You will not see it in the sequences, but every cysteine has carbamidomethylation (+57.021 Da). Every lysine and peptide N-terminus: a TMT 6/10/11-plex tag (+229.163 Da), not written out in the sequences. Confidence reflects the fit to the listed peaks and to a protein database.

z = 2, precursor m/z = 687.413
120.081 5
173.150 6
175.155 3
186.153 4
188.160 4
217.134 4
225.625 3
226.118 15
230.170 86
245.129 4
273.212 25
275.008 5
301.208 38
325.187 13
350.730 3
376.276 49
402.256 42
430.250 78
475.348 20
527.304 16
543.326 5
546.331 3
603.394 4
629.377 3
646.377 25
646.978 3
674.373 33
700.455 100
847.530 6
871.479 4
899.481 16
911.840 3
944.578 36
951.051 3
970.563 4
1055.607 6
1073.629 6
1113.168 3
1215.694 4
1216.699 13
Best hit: AEPFPQVK 99%
Mods: only the fixed ones
Elemental formula: C59[13C]8H106N12[15N]2O16
Intensity explained: 89%
Bond coverage: 7 of 7
Source protein: Serine/threonine-protein kinase D3 (PRKD3, O94806)
Stretches of unproven order: none
Assignments:
120.081 → imm. F
217.134 → PF-CO internal
226.118 → PQ internal
230.170 → intact tag
245.129 → PF internal
273.212 → a1
301.208 → b1
325.187 → PQV internal
350.730 → y4++
376.276 → y1
402.256 → a2
430.250 → b2
475.348 → y2
527.304 → b3
603.394 → y3
646.377 → a4
674.373 → b4
700.455 → y4
847.530 → y5
899.481 → b6
944.578 → y6
1055.607 → y7-H2O
1073.629 → y7

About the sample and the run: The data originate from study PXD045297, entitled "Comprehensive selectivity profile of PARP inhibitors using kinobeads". The sample under study is from Homo sapiens. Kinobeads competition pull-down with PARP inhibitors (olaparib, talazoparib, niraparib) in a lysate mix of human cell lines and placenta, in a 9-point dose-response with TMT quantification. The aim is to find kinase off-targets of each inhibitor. Recorded for this sample: material: lysate mix of HEK293, K-562, HepG2 cells and placenta; method: kinobeads pull-down, TMT labelled. The peptides come from proteins digested with trypsin.